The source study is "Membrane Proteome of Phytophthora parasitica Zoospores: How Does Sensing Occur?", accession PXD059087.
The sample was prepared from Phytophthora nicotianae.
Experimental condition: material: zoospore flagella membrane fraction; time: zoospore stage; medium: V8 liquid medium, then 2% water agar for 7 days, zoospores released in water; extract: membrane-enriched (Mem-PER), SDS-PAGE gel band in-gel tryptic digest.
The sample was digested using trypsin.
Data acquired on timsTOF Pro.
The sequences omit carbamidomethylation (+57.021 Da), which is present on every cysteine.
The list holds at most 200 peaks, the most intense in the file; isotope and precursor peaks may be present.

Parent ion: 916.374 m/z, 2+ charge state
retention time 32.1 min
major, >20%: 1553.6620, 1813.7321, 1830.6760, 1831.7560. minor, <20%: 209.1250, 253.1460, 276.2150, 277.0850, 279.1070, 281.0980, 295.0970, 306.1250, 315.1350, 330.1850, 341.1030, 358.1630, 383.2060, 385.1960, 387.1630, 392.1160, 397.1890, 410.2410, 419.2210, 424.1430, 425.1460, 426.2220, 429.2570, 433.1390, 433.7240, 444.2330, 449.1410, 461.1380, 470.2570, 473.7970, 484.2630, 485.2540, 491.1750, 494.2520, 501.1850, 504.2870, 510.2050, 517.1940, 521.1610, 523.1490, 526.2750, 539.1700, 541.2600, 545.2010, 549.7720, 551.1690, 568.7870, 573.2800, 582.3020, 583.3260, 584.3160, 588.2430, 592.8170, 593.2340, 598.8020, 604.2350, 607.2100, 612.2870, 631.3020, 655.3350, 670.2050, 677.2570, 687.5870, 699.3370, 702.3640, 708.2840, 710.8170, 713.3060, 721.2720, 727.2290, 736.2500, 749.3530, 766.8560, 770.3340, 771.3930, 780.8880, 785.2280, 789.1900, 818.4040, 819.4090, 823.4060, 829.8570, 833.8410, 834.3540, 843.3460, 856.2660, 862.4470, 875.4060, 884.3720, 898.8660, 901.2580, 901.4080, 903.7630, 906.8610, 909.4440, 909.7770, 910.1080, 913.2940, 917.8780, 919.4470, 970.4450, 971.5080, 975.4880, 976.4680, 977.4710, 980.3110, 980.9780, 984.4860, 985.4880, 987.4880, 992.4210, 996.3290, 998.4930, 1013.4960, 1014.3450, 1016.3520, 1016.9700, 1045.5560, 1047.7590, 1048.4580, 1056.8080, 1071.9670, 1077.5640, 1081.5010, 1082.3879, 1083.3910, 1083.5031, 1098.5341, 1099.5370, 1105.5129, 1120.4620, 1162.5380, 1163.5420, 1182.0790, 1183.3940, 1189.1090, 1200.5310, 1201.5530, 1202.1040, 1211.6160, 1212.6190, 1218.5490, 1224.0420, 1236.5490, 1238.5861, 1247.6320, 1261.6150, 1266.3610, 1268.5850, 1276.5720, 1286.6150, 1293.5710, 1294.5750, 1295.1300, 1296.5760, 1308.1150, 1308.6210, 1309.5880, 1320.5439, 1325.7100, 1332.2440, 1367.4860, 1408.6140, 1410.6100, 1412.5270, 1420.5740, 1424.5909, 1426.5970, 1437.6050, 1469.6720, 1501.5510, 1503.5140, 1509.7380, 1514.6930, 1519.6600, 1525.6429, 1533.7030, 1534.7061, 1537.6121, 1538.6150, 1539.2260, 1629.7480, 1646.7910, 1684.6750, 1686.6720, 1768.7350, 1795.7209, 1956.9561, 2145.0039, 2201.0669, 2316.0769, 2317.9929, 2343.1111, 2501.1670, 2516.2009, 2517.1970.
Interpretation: AFLHWYTGEGMDEM(ox)E
Certainty: almost certain, 99%
Chemical formula: C81H110N18O27S2 | Calculated mass: 1830.7229 Da | Intensity explained: 24% | Cleavages seen: 10 of 14 | Neutral mass: 1830.733 Da | Order not fixed by the main ion series: A1-W5
Interpreted peaks: 277.0850 y2-H2O, 295.0970 y2, 392.1160 internal DEM(ox), 424.1430 y3, 425.1460 y3 isotope, 433.1390 internal EGMD, 521.1610 y4-H2O, 539.1700 y4, 655.3350 b5, 670.2050 y5, 727.2290 y6, 818.4040 b6, 819.4090 b6 isotope, 833.8410 b14-H2O++, 856.2660 y7, 884.3720 prec-CH4SO++, 913.2940 y8, 919.4470 b7, 976.4680 b8, 977.4710 b8 isotope, 996.3290 y9-H2O, 1014.3450 y9, 1105.5129 b9, 1162.5380 b10, 1163.5420 b10 isotope, 1293.5710 b11, 1294.5750 b11 isotope, 1408.6140 b12, 1519.6600 b13-H2O, 1684.6750 b14